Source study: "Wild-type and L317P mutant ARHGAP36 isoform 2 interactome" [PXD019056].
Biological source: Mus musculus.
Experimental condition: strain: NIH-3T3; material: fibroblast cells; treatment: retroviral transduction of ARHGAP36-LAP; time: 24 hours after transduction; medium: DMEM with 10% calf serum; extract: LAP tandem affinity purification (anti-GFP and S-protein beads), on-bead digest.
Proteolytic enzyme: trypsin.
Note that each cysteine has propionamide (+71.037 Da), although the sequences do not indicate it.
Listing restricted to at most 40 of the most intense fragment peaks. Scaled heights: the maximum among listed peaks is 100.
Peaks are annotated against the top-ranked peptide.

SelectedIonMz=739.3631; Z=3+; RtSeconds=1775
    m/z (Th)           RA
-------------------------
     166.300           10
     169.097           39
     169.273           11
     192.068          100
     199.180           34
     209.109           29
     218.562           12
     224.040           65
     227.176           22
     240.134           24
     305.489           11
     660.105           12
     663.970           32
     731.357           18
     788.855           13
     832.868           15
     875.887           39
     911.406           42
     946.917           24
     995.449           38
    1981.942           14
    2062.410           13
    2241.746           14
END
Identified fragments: [(788.86, "y15 2+"), (875.89, "y17 2+ +SS"), (911.41, "y18 2+ +A"), (946.92, "y19 2+ +A"), (995.45, "y20 2+ +P"), (663.97, "y20 3+"), (227.18, "b2 +LL"), (199.18, "a2")]
Best candidate: LLPAASSDAESGTGSSDREPIR 90%
Mods: none; Chemical formula: C90H150N28O37; Theoretical neutral mass: 2215.0717 Da; Explained intensity: 39%; Bond coverage: 5 of 21; Source protein: Microtubule cross-linking factor 1 (Mtcl1, Q3UHU5); Residues: 218-239; Organism: Mus musculus; Stretches of unproven order: D8-R22